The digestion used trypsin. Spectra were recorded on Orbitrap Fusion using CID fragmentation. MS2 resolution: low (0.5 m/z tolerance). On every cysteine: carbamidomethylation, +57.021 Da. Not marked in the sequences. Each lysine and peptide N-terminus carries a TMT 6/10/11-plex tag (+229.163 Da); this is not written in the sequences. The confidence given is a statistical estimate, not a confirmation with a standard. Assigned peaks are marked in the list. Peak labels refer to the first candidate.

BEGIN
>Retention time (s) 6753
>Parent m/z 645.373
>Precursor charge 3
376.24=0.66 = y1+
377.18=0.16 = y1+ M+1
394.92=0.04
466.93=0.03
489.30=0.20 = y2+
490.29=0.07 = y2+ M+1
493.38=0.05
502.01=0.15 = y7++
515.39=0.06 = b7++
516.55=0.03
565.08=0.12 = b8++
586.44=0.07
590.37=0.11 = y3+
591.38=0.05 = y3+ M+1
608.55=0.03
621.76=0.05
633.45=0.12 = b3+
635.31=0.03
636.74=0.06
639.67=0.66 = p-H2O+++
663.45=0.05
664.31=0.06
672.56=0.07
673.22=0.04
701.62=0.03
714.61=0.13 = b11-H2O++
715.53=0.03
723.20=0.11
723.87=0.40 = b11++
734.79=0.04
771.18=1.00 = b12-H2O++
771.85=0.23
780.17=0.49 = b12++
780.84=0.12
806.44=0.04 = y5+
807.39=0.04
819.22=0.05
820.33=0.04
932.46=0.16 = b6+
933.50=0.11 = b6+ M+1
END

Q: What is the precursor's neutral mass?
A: That works out to 1933.097 Da: (m/z − 1.00728) × 3.

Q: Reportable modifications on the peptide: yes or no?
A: The answer is no.

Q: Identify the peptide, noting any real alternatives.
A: QQFGELPVSETLK
Assignment confidence: 0.99

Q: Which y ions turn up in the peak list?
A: y1, y2, y3, y5 and y7.